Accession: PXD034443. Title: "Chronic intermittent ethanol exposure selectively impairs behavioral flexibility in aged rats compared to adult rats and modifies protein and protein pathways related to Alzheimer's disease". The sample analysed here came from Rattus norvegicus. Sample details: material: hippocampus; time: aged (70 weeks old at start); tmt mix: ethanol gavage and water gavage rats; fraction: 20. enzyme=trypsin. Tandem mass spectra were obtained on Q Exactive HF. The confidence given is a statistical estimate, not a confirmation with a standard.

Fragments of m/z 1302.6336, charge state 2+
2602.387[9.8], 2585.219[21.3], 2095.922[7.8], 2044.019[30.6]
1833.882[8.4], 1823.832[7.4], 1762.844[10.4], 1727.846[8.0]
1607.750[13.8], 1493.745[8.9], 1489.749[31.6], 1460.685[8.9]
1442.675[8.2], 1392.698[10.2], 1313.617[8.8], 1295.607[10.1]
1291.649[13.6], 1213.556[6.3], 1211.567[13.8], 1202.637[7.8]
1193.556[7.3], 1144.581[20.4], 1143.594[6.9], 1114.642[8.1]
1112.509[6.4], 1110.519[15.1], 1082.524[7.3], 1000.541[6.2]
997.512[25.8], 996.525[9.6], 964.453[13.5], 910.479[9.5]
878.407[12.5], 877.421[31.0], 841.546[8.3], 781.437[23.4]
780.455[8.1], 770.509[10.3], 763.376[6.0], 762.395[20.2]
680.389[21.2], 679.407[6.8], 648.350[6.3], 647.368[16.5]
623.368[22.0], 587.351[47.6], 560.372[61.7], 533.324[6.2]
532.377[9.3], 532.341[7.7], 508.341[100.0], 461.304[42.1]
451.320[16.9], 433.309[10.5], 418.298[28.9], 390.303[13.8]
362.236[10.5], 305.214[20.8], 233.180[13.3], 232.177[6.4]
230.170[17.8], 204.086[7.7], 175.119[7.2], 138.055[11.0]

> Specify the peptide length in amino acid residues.
Number of residues: 18.

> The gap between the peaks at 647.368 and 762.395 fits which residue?
For a gap of 115.027, the match is aspartate (D), with residue mass 115.027.

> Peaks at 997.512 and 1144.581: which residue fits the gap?
The residue matching the gap of 147.069 is phenylalanine (F), residue mass 147.068.

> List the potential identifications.
1) (tmtpro)-INDDDSFTTFFSETGN(deam)GK(tmtpro) (0.99)

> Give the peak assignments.
y2 508.34; b5 877.42; b1 418.30; y7 997.51; y5 781.44; y3 623.37; y4 680.39; cleaved tag 305.21; y8 1144.58; b4 762.40; y1 451.32; b3 647.37; a1 390.30; b11 1607.75; y9 1291.65; b6 964.45; y1-18 433.31; y10 1392.70; b9-18 1295.61; y6 910.48; y11 1493.75; b10 1460.69; b9 1313.62; b10-18 1442.68; y13 1727.85; b2 532.34; b13 1823.83